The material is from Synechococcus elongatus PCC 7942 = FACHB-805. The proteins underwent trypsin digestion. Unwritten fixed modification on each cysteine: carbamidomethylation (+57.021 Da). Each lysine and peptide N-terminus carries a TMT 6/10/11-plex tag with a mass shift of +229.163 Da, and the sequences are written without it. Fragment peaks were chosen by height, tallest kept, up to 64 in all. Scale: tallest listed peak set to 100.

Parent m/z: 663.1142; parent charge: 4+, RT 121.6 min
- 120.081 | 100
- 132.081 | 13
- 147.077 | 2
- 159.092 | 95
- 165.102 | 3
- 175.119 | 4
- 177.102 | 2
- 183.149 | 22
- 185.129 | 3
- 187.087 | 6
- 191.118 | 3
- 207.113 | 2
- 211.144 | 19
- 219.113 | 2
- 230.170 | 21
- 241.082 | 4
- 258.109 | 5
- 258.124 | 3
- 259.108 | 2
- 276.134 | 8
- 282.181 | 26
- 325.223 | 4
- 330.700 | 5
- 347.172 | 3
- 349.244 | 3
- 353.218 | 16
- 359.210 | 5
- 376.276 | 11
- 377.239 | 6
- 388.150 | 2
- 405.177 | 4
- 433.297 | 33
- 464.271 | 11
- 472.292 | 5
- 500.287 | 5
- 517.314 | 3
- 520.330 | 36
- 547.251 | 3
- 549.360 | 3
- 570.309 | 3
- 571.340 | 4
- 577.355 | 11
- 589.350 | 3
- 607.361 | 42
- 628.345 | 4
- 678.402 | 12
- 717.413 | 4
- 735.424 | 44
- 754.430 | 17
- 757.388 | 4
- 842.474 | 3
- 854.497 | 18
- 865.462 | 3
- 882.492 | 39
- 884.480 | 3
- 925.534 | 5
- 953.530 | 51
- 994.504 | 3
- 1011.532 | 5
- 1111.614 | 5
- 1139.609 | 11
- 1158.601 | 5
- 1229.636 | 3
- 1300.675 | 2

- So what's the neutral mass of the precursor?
  It is 2648.428 Da, since (m/z − 1.00728) × 4 gives that value.

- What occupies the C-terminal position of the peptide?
  Lysine (K).

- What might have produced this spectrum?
  FSLTGFAWPLAAFQEFSSGK
Estimated confidence: 90%
Next best: -

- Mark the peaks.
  [(120.081, "imm F"), (159.092, "imm W"), (183.149, "int PL-CO"), (185.129, "int LA"), (191.118, "int FA-CO"), (211.144, "int PL"), (219.113, "int FA"), (230.170, "whole tag"), (258.109, "int QE"), (258.124, "int AW"), (276.134, "int FQ"), (282.181, "int PLA"), (347.172, "int AFQ"), (349.244, "a1+"), (353.218, "int PLAA"), (376.276, "y1+"), (377.239, "b1+"), (405.177, "int FQE"), (433.297, "y2+"), (464.271, "b2+"), (500.287, "int PLAAF"), (520.330, "y3+"), (549.360, "a3+"), (577.355, "b3+"), (589.350, "y4-H2O+"), (607.361, "y4+"), (628.345, "int PLAAFQ"), (678.402, "b4+"), (717.413, "b5-H2O+"), (735.424, "b5+"), (754.430, "y5+"), (854.497, "a6+"), (865.462, "y6-H2O+"), (882.492, "b6+"), (925.534, "a7+"), (953.530, "b7+"), (994.504, "y7-NH3+"), (1011.532, "y7+"), (1111.614, "a8+"), (1139.609, "b8+"), (1158.601, "y8+"), (1229.636, "y9+"), (1300.675, "y10+")]

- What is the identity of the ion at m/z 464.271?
  What appears at m/z 464.271 is b2+, namely the first 2 residues (FS), charge 1+.